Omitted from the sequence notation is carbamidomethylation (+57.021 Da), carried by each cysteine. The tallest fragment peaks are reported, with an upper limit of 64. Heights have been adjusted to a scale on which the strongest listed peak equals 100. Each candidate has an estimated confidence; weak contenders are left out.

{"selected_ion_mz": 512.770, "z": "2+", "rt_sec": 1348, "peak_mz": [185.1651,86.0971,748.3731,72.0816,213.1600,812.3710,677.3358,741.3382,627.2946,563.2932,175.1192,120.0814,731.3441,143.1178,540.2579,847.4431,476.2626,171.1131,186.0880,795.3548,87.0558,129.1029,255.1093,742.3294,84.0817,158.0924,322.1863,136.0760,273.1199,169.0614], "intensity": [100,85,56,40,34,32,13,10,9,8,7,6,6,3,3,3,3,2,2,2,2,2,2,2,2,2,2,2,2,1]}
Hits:
#1 LVANSAM[+15.9949]FR (secure)
Modified residues: oxidation on M7; Theoretical neutral mass: 1023.5172 Da; Bond coverage: 6 of 8; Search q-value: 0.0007; Measured neutral mass: 1023.525 Da
What each peak is:
- 72.0816: Imm-V
- 86.0971: Imm-L/I
- 87.0558: Imm-N
- 120.0814: Imm-F
- 143.1178: int VA-28
- 158.0924: y1-17
- 171.1131: int VA
- 175.1192: y1
- 185.1651: a2
- 186.0880: int AN
- 213.1600: b2
- 255.1093: int ANS-18
- 273.1199: int ANS
- 322.1863: y2
- 476.2626: y4-64
- 540.2579: y4
- 563.2932: y5-64
- 627.2946: y5
- 677.3358: y6-64
- 741.3382: y6
- 748.3731: y7-64
- 795.3548: y7-17
- 812.3710: y7
- 847.4431: y8-64

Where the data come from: Digestion was done with trypsin. Measured on Q Exactive.